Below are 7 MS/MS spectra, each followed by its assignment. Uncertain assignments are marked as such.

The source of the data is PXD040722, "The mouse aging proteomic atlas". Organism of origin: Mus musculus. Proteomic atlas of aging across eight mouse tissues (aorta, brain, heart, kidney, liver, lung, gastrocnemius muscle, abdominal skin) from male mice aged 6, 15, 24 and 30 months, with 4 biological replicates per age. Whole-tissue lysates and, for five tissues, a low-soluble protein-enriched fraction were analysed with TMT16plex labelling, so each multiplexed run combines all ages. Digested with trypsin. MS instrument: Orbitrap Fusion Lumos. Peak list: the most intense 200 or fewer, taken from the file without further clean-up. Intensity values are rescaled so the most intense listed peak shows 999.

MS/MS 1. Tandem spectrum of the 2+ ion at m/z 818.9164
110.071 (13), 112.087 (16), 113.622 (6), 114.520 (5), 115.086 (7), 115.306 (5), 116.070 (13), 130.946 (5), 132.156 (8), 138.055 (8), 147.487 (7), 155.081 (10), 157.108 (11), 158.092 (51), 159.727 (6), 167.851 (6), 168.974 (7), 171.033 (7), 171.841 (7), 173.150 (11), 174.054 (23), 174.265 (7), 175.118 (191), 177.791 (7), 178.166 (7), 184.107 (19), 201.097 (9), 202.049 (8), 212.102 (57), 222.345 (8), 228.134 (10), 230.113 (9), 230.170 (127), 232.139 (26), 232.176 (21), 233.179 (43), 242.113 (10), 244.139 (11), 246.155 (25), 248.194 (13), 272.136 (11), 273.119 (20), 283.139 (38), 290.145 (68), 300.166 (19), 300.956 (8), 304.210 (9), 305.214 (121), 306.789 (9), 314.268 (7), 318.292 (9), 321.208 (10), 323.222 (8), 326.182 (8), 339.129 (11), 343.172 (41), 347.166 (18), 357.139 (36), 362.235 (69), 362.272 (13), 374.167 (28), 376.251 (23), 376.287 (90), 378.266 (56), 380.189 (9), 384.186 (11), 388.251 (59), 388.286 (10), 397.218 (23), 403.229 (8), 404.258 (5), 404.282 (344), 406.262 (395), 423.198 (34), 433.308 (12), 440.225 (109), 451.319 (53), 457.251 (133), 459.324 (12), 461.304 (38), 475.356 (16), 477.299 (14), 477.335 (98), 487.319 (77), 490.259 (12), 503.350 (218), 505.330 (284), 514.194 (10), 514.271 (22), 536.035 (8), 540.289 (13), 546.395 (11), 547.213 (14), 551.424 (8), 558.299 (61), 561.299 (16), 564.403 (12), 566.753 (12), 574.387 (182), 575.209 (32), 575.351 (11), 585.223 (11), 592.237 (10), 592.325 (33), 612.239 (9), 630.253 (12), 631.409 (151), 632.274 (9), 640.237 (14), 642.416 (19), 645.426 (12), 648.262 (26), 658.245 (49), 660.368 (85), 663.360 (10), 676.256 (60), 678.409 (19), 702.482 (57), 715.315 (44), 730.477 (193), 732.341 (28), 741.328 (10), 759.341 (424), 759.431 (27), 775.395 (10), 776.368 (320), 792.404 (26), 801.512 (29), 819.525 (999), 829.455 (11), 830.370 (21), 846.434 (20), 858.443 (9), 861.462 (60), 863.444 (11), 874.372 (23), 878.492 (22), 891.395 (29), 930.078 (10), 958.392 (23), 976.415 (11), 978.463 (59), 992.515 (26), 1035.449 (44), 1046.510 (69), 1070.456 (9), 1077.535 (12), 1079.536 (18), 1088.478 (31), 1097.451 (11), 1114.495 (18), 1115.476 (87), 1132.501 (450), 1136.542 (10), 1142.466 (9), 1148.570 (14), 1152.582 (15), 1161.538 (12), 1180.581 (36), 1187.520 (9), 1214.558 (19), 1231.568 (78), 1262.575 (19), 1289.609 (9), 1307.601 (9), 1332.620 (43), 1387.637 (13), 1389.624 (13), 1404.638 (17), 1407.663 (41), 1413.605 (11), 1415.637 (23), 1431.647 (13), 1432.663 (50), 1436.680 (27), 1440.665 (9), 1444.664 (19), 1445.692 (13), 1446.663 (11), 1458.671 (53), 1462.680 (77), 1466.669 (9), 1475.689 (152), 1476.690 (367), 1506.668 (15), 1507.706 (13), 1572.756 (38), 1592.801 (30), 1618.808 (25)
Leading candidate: [+304.2071]-TVPGSDW[+31.9898]TPNAR, probability 90%
PTMs: a TMTpro tag on the N-terminus and dioxidation on W7
Theoretical neutral mass: 1635.8177 Da
Protein: Methionine--tRNA ligase, cytoplasmic (Mars1, Q68FL6)
Explained peaks: imm. R-NH3 at 112.09, internal PG at 155.08, y1-H2O at 157.11, y1-NH3 at 158.09, y1 at 175.12, internal PN-CO at 184.11, internal PN at 212.10, internal PGS at 242.11, y2 at 246.16, internal PNA at 283.14, tag ion at 305.21, y3-NH3 at 343.17, internal PGSD at 357.14, a1 at 378.27, internal TPNA at 384.19, b1 at 406.26, y4-NH3 at 440.23, y4 at 457.25, a2 at 477.34, b2-H2O at 487.32, b2 at 505.33, y5-H2O at 540.29, y5 at 558.30, y10++ at 566.75, a3 at 574.39, internal PGSDW[+31.9898] at 575.21, internal PGSDW[+31.9898]T at 676.26, y6-NH3 at 759.34, y6 at 776.37, b6 at 861.46, y7-NH3 at 874.37, y7 at 891.40, y9 at 1035.45, b7 at 1079.54, y10-H2O at 1114.50, y10-NH3 at 1115.48, y10 at 1132.50, a8 at 1152.58, b8 at 1180.58, y11 at 1231.57, b11-NH3 at 1445.69

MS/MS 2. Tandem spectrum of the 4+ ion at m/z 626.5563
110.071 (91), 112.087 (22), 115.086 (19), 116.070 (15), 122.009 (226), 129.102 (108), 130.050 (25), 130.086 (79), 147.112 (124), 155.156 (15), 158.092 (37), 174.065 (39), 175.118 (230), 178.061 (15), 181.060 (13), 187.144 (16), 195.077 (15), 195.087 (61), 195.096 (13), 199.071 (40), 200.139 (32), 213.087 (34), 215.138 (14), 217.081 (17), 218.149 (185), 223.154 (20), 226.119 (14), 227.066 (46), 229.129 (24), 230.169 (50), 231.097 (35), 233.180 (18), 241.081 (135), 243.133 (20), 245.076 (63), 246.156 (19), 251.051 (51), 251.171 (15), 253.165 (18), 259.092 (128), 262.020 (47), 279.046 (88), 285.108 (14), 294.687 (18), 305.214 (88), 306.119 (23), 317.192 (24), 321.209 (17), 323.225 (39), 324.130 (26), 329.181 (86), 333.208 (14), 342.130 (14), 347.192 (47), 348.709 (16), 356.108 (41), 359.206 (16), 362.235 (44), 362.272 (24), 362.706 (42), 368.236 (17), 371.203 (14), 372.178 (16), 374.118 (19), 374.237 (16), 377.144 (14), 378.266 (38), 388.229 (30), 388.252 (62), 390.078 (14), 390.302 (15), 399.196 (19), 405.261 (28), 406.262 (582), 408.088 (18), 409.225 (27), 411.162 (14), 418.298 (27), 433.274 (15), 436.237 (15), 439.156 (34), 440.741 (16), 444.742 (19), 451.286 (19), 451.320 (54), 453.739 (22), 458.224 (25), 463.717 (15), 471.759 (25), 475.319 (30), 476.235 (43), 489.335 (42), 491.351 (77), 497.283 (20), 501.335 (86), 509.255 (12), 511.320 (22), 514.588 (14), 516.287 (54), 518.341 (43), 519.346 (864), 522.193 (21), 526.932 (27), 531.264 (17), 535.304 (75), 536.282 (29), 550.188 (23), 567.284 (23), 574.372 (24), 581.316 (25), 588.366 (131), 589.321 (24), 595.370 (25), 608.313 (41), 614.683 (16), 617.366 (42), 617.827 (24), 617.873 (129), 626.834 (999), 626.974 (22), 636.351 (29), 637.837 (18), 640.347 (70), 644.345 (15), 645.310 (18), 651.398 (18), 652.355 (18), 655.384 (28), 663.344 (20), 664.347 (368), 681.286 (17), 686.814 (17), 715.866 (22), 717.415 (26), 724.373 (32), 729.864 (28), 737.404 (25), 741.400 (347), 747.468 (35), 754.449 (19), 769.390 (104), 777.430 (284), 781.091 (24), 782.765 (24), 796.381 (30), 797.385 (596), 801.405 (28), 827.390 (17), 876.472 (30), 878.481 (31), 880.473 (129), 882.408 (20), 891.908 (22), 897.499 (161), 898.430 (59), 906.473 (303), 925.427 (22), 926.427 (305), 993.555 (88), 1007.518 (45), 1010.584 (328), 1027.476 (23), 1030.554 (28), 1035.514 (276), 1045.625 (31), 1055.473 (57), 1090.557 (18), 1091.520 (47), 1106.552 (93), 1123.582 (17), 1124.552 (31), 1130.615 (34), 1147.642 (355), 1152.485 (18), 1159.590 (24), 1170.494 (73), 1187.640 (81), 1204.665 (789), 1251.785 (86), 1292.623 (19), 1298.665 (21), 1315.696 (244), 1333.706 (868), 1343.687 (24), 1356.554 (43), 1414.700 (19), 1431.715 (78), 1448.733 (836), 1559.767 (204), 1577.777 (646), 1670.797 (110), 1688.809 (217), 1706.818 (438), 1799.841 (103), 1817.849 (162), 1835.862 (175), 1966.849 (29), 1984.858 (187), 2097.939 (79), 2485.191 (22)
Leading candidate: [+304.2071]-TLC[+45.9877]EEEDEGHIRPQQAAAR, probability 90%
Protein: EH domain-binding protein 1-like protein 1 (Ehbp1l1, Q99MS7)
Explained peaks: imm. H at 110.07, imm. R-NH3 at 112.09, y1-NH3 at 158.09, y1 at 175.12, internal GH at 195.09, internal ED-CO at 217.08, internal PQ at 226.12, internal ED-H2O at 227.07, y2-NH3 at 229.13, internal EE-CO at 231.10, internal EE-H2O at 241.08, internal ED at 245.08, y2 at 246.16, internal C[+45.9877]E-CO at 251.05, internal EE at 259.09, internal C[+45.9877]E at 279.05, tag ion at 305.21, internal EGH-H2O at 306.12, y3 at 317.19, internal EGH at 324.13, internal EED-H2O at 356.11, y7++ at 371.20, internal EED at 374.12, a1 at 378.27, y4 at 388.23, internal C[+45.9877]EE-H2O at 390.08, internal QQAA at 399.20, b1 at 406.26, internal C[+45.9877]EE at 408.09, internal DEGH at 439.16, y8-NH3++ at 440.74, a2 at 491.35, y9-NH3++ at 497.28, b2-H2O at 501.34, y5 at 516.29, b2 at 519.35, internal PQQAAA at 567.28, a3 at 640.35, y6 at 644.35, y13-H2O++ at 715.87, y7-NH3 at 724.37, y7 at 741.40, a4 at 769.39, b4 at 797.39, y8-NH3 at 880.47, y8 at 897.50, a5 at 898.43, b5 at 926.43, y9-NH3 at 993.56, y9 at 1010.58, a6 at 1027.48, b6 at 1055.47, y10-NH3 at 1130.62, y10 at 1147.64, b7-H2O at 1152.49, b7 at 1170.49, y11-NH3 at 1187.64, y11 at 1204.67, y12-H2O at 1315.70, y12 at 1333.71, b9 at 1356.55, y13-NH3 at 1431.72, y13 at 1448.73, y14-H2O at 1559.77, y14 at 1577.78, y15-H2O at 1688.81, y15 at 1706.82, y16-H2O at 1817.85, y16 at 1835.86, y17-H2O at 1966.85, y17 at 1984.86, y18 at 2097.94

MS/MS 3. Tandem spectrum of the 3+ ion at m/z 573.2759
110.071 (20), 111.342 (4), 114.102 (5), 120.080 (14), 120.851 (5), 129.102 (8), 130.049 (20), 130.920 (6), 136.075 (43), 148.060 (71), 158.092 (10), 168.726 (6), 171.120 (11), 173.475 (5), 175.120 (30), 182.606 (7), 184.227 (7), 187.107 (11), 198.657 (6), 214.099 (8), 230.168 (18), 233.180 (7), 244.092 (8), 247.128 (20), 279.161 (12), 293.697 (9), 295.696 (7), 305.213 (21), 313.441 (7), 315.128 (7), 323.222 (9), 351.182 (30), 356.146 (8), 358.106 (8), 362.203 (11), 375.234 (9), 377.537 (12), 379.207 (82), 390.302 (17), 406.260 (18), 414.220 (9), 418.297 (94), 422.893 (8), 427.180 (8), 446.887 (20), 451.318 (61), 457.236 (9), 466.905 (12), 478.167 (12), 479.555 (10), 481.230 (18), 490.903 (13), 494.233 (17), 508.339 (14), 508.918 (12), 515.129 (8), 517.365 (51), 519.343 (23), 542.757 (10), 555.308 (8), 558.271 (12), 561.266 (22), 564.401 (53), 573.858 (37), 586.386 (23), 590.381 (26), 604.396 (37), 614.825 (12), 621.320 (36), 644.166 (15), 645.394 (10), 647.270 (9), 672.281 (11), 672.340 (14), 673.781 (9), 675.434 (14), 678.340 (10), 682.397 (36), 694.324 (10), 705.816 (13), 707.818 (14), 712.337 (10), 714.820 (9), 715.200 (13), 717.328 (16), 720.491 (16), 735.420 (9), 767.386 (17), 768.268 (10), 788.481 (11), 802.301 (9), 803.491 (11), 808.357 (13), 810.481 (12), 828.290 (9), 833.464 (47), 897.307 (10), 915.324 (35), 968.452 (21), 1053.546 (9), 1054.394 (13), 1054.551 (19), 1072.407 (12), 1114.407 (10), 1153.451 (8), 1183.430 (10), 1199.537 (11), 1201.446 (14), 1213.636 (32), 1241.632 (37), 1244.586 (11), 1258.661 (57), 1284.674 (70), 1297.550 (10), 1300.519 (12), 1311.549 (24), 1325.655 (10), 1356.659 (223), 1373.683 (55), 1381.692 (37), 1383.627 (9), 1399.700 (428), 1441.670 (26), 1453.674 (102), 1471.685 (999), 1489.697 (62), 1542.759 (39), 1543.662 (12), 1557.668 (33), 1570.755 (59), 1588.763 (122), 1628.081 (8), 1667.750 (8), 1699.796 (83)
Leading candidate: [+304.2071]-IVSAQSLAEDDVE plus a calcium ion in place of two protons (+37.947 Da), site not determined, probability 90%
Protein: Mitochondrial import receptor subunit TOM20 homolog (Tomm20, Q9DCC8)
Explained peaks: y1-H2O at 130.05, y1 at 148.06, internal VS at 187.11, y2 at 247.13, tag ion at 305.21, a1 at 390.30, b1 at 418.30, b2 at 517.37, b3-H2O at 586.39, b3 at 604.40, y5 at 644.17, b4 at 675.43, y6 at 715.20, b5 at 803.49, y7 at 828.29, y8-H2O at 897.31, y8 at 915.32, y10 at 1114.41, y11-H2O at 1183.43, y11 at 1201.45, a9 at 1213.64, b9 at 1241.63, y12 at 1300.52, b10 at 1356.66, b11-H2O at 1453.67, b11 at 1471.69, a12 at 1542.76, b12 at 1570.76

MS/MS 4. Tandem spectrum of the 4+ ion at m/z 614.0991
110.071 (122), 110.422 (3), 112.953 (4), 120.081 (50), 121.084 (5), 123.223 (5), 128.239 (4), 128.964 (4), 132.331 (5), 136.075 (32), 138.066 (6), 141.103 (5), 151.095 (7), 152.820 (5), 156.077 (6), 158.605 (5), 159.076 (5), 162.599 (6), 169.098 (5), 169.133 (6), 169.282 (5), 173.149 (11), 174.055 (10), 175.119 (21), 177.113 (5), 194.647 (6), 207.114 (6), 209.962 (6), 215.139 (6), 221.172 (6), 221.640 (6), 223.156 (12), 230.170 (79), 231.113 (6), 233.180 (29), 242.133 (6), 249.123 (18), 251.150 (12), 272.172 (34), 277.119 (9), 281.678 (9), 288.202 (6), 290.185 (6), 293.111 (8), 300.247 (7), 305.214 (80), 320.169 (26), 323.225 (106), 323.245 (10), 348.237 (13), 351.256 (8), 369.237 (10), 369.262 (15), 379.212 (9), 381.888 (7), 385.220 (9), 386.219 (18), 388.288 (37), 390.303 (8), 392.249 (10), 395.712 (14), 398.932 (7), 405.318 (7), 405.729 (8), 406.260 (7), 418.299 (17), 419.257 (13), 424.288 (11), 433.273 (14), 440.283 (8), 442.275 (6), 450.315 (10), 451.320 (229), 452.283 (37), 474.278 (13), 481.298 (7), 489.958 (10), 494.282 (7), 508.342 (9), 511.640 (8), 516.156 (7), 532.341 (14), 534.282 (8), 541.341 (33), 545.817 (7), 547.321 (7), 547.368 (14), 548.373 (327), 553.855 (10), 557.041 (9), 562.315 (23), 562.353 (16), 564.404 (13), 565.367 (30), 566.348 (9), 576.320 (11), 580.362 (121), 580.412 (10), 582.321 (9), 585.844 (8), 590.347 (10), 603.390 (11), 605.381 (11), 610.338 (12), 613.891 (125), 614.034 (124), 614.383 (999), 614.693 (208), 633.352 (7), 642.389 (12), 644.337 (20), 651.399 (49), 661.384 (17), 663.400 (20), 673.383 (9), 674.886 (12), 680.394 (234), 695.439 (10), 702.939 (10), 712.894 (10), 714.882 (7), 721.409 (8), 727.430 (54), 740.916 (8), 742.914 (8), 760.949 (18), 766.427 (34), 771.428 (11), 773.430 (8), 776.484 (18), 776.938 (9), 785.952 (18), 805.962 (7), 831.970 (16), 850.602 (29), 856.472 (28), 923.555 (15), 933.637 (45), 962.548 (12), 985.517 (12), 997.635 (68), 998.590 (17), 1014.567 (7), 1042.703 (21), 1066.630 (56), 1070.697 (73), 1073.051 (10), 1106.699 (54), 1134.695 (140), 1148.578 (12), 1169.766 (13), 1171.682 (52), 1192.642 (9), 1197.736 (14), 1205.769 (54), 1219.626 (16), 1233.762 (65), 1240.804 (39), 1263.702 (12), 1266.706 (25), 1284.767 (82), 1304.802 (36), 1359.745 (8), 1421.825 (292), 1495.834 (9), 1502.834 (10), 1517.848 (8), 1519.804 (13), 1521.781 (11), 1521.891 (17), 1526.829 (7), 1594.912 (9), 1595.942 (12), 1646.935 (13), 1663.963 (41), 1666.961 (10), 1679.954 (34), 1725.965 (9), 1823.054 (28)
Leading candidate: [+304.2071]-K[+304.2071]LM[+15.9949]HVAYEEFEK[+304.2071] via the M+1 peak, probability 98%
PTMs: a TMTpro tag on the N-terminus, a TMTpro tag on K1, oxidation on M3 and a TMTpro tag on K12
Theoretical neutral mass: 2451.3654 Da
Protein: Cytoplasmic dynein 1 heavy chain 1 (Dync1h1, Q9JHU4)
Explained peaks: imm. H at 110.07, imm. F at 120.08, imm. F iso1 at 121.08, imm. Y at 136.08, y2-H2O++ at 281.68, tag ion at 305.21, b1++ at 369.26, y1 at 451.32, b7+++ at 489.96, y2-H2O at 562.35, y2 at 580.36, y3 at 727.43, b2 at 850.60, y4 at 856.47, b3-CH4SO at 933.64, y5 at 985.52, b3 at 997.64, b4-CH4SO at 1070.70, a4 at 1106.70, b4 at 1134.70, y6 at 1148.58, b5-CH4SO at 1169.77, a5 at 1205.77, y7 at 1219.63, b5 at 1233.76, b6-CH4SO at 1240.80, b6 at 1304.80

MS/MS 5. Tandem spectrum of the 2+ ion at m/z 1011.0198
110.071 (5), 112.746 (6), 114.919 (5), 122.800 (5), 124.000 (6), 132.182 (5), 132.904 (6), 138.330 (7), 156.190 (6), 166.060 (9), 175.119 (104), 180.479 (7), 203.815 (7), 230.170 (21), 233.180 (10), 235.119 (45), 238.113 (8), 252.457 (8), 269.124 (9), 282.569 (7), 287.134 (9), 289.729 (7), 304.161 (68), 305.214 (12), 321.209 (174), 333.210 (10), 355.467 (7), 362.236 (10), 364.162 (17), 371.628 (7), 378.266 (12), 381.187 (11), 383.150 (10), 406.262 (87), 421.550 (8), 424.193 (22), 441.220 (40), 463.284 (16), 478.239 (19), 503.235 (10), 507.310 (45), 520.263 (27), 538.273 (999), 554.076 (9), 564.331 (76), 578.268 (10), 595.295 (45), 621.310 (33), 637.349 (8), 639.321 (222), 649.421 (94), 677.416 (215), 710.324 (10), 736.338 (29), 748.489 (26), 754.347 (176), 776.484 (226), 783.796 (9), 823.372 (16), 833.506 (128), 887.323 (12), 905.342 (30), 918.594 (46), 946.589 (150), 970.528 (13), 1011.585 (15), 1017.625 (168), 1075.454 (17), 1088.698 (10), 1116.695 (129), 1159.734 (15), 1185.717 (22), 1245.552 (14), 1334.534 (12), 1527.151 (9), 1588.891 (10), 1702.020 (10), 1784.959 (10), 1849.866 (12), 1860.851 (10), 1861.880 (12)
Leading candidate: [+304.2071]-TTGLVGLAVC[+47.9847]DTPHER, probability 40%
Explained peaks: imm. H at 110.07, y1 at 175.12, internal PH at 235.12, y2-NH3 at 287.13, y2 at 304.16, tag ion at 305.21, internal PHE at 364.16, a1 at 378.27, b1 at 406.26, y3-NH3 at 424.19, y3 at 441.22, b2 at 507.31, y4-H2O at 520.26, y4 at 538.27, b3 at 564.33, y5-H2O at 621.31, y5 at 639.32, a4 at 649.42, b4 at 677.42, y6-H2O at 736.34, a5 at 748.49, y6 at 754.35, b5 at 776.48, b6 at 833.51, y7-H2O at 887.32, y7 at 905.34, a7 at 918.59, b7 at 946.59, b8 at 1017.63, y9 at 1075.45, a9 at 1088.70, b9 at 1116.70, y11 at 1245.55

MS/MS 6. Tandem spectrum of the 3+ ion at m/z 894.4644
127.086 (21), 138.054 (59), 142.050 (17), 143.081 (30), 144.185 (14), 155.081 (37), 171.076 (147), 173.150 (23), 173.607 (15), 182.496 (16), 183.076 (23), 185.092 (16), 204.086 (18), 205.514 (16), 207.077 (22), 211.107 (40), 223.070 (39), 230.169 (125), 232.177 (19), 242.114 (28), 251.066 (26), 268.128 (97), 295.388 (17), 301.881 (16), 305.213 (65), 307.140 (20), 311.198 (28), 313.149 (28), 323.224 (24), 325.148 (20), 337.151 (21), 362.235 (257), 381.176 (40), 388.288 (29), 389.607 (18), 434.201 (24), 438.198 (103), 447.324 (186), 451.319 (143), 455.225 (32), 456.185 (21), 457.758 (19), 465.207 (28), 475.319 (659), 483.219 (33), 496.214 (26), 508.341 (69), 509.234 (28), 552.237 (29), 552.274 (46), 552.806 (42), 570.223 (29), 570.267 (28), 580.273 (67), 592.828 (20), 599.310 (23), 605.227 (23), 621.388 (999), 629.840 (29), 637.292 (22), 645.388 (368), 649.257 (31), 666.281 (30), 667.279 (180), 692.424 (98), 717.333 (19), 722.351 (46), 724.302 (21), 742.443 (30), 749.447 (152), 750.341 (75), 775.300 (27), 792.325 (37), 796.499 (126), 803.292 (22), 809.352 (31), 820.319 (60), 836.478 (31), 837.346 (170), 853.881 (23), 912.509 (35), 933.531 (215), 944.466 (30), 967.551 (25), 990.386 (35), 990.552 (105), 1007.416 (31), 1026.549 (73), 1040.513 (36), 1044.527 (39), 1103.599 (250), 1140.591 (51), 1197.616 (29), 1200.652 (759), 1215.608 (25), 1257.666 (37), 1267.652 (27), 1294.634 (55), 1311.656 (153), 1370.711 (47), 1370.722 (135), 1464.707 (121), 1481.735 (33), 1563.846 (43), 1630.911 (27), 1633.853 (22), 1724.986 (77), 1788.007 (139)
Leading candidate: [+304.2071]-GLP[+15.9949]GPP[+15.9949]GNNGNP[+15.9949]GPP[+15.9949]GPSGAP[+15.9949]GK[+304.2071], probability 75%
Explained peaks: internal GP-CO at 127.09, internal P[+15.9949]G-CO at 143.08, internal GP at 155.08, internal P[+15.9949]G at 171.08, internal PS at 185.09, internal PP[+15.9949] at 211.11, internal GPS at 242.11, internal P[+15.9949]GP at 268.13, tag ion at 305.21, y3++ at 311.20, internal PSGA at 313.15, internal GPP[+15.9949]G at 325.15, b1 at 362.24, internal P[+15.9949]GPP[+15.9949] at 381.18, internal P[+15.9949]GPP[+15.9949]G at 438.20, a2 at 447.32, y1 at 451.32, internal P[+15.9949]GNNG at 456.19, b2 at 475.32, internal P[+15.9949]GPSGA at 483.22, internal PP[+15.9949]GNN at 496.21, y2 at 508.34, internal PP[+15.9949]GPSG at 509.23, internal P[+15.9949]GPP[+15.9949]GN at 552.24, internal P[+15.9949]GNNGN at 570.22, y3 at 621.39, b4 at 645.39, y4 at 692.42, b5 at 742.44, y5 at 749.45, y6 at 836.48, b7 at 912.51, y7 at 933.53, y8 at 990.55, b8 at 1026.55, y9 at 1103.60, b9 at 1140.59, b10 at 1197.62, y10 at 1200.65, y11 at 1257.67, b11-NH3 at 1294.63, b11 at 1311.66, y12 at 1370.72, b13-NH3 at 1464.71, b13 at 1481.74

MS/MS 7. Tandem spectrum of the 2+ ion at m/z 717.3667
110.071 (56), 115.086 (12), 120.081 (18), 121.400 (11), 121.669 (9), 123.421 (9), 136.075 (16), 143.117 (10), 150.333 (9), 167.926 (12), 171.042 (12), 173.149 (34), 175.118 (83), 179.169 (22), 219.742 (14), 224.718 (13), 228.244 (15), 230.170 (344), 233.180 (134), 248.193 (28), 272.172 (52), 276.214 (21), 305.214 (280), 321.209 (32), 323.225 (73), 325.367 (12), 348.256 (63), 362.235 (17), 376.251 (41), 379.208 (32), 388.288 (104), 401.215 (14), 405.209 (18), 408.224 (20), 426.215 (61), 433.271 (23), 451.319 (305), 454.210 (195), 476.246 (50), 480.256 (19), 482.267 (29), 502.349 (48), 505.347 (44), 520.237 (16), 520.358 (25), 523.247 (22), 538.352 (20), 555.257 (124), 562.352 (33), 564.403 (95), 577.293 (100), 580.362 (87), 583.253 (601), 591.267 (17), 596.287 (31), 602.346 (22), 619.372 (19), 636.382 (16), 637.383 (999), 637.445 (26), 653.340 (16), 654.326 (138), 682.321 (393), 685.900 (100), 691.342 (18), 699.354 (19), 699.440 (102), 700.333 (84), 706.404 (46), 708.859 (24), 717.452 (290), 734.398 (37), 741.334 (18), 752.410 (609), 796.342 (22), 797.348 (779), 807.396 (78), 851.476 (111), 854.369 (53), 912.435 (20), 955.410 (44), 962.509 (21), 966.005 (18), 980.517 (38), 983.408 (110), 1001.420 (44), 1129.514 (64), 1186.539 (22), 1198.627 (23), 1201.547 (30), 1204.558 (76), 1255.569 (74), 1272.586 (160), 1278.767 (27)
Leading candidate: [+304.2071]-C[+45.9877]EVN[+0.9840]GEK[+304.2071], probability 90%
Protein: Glutathione peroxidase 1 (Gpx1, P11352)
Explained peaks: tag ion at 305.21, a1 at 426.22, y1 at 451.32, b1 at 454.21, a2 at 555.26, y2-H2O at 562.35, y2 at 580.36, b2 at 583.25, y3-H2O at 619.37, y3 at 637.38, a3 at 654.33, b3 at 682.32, prec-NH3++ at 708.86, y4-H2O at 734.40, y4 at 752.41, b4 at 797.35, y5 at 851.48, b5 at 854.37, a6 at 955.41, y6-H2O at 962.51, y6 at 980.52, b6 at 983.41